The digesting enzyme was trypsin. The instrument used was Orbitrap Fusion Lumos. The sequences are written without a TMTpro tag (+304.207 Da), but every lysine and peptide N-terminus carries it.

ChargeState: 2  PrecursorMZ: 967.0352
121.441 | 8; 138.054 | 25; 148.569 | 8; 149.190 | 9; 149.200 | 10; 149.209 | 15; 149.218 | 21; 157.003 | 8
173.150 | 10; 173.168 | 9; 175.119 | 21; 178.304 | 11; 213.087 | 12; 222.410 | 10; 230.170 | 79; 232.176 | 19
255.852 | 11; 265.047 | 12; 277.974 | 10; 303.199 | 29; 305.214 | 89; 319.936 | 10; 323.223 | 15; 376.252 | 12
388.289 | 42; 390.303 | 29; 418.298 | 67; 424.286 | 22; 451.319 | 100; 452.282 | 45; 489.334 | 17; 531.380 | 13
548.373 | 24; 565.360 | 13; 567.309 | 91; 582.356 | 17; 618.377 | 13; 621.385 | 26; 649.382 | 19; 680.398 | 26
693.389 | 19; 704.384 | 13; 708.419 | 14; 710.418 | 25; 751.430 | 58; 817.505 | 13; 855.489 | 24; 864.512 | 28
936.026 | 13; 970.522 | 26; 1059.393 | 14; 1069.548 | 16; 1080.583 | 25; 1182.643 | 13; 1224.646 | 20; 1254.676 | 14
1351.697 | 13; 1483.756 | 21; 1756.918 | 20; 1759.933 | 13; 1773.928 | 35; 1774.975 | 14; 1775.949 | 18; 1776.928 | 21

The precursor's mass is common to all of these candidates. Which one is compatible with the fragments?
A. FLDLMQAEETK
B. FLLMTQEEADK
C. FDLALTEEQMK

C: FDLALTEEQMK.

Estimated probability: 0.99
Annotation:
| m/z | ion |
|---|---|
| 451.319 | y1 +K |
| 582.356 | y2 +M |
| 710.418 | y3 +Q |
| 1069.548 | y6 +TEE |
| 1182.643 | y7 +L |
| 452.282 | b1 +F |
| 567.309 | b2 +D |
| 680.398 | b3 +L |
| 751.430 | b4 +A |
| 864.512 | b5 +L |
| 1351.697 | b9 |
| 693.389 | y3-NH3 |
| 424.286 | a1 |
| 305.214 | whole tag |